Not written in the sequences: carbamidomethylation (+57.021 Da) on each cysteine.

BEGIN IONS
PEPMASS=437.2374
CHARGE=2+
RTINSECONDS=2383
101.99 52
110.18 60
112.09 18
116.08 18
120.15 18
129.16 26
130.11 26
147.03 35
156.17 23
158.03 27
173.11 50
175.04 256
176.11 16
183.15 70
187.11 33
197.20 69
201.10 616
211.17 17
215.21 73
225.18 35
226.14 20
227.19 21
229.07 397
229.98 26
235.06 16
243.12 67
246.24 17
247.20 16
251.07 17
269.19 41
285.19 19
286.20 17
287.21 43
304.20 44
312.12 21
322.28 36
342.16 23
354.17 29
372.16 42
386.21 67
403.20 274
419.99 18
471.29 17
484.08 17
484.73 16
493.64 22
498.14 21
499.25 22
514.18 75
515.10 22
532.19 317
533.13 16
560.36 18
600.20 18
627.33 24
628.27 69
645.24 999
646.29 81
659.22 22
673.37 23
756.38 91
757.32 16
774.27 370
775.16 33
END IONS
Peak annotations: 175.04: y1, 304.20: y2, 403.20: y3, 532.19: y4, 645.24: y5, 774.27: y6, 229.07: b2, 342.16: b3, 158.03: y1-NH3, 386.21: y3-NH3, 514.18: y4-H2O, 627.33: y5-H2O, 628.27: y5-NH3, 756.38: y6-H2O, 201.10: a2, 533.13: y4 13C, 646.29: y5 13C, 775.16: y6 13C
Sequence: VELEVER [very high, 99%]
Modifications: none; Cleavages seen: 6 of 6; Protein: Uncharacterized protein (SPN3US_0225, G5DEW8); Residues: 172-178; Species: Salmonella phage; Observed mass: 872.460 Da

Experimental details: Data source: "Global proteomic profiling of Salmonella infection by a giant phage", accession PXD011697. The biological source of the sample is Salmonella phage SPN3US. The sample: material: cells; medium: M9CA medium with glucose. Digest: trypsin. Measured on Orbitrap Fusion Lumos. Fragments were measured at unit resolution, so match them within 0.5 m/z.